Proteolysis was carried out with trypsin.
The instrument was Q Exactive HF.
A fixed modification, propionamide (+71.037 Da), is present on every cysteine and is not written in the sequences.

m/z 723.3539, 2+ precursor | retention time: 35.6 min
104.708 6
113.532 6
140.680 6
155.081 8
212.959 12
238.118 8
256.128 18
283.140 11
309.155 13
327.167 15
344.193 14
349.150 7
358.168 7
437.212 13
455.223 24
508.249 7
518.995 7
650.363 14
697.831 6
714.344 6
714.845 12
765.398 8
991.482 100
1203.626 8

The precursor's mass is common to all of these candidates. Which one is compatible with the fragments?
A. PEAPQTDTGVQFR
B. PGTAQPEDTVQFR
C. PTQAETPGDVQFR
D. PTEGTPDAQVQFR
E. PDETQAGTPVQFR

B
Counting the matched b and y ions gives 0 for A, 7 for B, 1 for C, 0 for D and 0 for E.

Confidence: secure, 99%
Labelled peaks: y5 (650.363), y6 (765.398), y8 (991.482), b2 (155.081), b3 (256.128), b4 (327.167), b5 (455.223), b3-18 (238.118), b4-18 (309.155), b5-18 (437.212), parent-18^2 (714.344), parent-17^2 (714.845)